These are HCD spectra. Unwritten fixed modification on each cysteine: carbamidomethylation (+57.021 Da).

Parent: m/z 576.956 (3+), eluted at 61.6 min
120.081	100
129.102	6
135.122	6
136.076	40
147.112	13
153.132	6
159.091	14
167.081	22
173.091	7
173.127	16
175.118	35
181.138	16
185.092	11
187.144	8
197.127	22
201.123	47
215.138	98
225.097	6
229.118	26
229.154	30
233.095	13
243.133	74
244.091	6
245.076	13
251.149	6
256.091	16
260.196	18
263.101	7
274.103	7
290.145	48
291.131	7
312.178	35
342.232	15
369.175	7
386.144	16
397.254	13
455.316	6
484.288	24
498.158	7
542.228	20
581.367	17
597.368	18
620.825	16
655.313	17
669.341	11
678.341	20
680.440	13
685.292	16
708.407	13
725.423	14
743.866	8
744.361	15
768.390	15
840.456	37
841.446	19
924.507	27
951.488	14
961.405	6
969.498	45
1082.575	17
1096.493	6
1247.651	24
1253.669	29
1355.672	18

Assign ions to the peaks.
y1: 147.112
y2: 260.196
y3: 397.254
y4: 484.288
y5: 597.368
y6: 725.423
y7: 840.456
y8: 969.498
y9: 1082.575
y11++: 620.825
y12: 1355.672
y12++: 678.341
y13++: 743.866
b2: 243.133
y1-H2O: 129.102
y6-NH3: 708.407
y8-H2O: 951.488
y12-H2O++: 669.341
a2: 215.138
int(N[Deamidated]GT-H2O): 256.091
int(N[Deamidated]GT): 274.103

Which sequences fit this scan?
1. IEMN[Deamidated]GTLEDQLSHLK (confident, 99%)

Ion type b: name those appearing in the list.
b2.

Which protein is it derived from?
Alpha-actinin-4 (ACTN4, O43707), residues 677 to 691.